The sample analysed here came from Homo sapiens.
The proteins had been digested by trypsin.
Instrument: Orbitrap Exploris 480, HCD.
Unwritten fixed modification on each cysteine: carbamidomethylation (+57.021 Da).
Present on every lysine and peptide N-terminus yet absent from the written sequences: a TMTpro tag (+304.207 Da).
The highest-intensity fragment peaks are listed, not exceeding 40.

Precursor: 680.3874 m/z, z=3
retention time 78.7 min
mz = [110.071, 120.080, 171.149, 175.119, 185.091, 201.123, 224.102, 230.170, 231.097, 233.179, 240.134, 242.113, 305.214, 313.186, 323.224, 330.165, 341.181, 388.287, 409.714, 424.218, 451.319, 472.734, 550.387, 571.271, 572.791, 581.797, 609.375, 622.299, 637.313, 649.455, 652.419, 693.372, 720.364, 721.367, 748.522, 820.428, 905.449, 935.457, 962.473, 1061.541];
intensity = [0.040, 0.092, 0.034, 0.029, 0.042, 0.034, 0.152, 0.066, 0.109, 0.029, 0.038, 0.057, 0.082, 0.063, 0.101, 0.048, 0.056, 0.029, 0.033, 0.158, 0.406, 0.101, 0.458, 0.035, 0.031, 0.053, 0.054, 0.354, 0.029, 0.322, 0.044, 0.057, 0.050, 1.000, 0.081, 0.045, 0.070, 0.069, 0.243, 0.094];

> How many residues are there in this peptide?
14 residues in total.

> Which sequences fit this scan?
DSDVPSGVTEVVVK
Assignment confidence: near certain

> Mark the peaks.
  185.09 int. PS
  201.12 int. VT
  224.10 int. PSG-H2O
  231.10 int. TE
  242.11 int. PSG
  305.21 tag ion
  330.17 int. VTE
  341.18 int. VPSG
  451.32 y1
  550.39 y2
  571.27 int. PSGVTE
  622.30 b3
  649.46 y3
  693.37 a4
  721.37 b4
  748.52 y4
  905.45 b6
  962.47 b7
  1061.54 b8